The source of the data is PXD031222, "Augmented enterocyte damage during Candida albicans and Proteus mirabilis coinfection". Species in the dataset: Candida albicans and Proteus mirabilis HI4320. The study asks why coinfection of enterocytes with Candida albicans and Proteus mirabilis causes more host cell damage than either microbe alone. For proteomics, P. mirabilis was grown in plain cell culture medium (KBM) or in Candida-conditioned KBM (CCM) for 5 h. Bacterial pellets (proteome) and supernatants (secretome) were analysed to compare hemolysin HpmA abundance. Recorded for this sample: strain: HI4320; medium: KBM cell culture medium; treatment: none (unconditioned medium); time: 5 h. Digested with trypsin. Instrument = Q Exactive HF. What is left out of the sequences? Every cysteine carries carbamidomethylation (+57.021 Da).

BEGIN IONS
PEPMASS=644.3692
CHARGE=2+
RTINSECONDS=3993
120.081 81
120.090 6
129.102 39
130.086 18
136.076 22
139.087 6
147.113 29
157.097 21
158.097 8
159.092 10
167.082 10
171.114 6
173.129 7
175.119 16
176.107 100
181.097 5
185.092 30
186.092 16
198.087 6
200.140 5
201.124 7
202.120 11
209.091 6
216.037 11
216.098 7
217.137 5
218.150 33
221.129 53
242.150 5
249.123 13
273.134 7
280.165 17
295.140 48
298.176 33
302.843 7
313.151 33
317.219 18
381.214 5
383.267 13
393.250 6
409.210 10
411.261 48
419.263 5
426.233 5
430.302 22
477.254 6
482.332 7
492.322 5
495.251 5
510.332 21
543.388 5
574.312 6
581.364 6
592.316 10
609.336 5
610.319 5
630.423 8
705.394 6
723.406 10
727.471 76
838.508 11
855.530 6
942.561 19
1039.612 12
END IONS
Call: FTPSQPSILVAK, 99%
PTMs: none | Matched intensity: 62% | Backbone bonds with an ion: 10 of 11 | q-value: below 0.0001 | Protein's organism: Proteus mirabilis | Measured neutral mass: 1286.724 Da | Order not shown by the fragments: F1-T2
Identified fragments: [(120.081, "imm. F"), (727.471, "y7+"), (221.129, "a2+"), (295.140, "int(PSQ-H2O)"), (411.261, "int(PSIL)"), (129.102, "y1-H2O+"), (298.176, "int(PSI)"), (313.151, "int(PSQ)"), (218.150, "y2+"), (147.113, "y1+"), (430.302, "y4+"), (510.332, "int(PSILV)"), (942.561, "y9+"), (130.086, "y1-NH3+"), (317.219, "y3+"), (280.165, "int(PSI-H2O)"), (249.123, "b2+"), (1039.612, "y10+"), (838.508, "y8-NH3+"), (630.423, "y6+"), (201.124, "y2-NH3+"), (581.364, "int(PSILVA)"), (855.530, "y8+"), (543.388, "y5+"), (200.140, "y2-H2O+"), (610.319, "int(PSQPSI)"), (419.263, "y8-H2O++"), (426.233, "int(QPSI)")]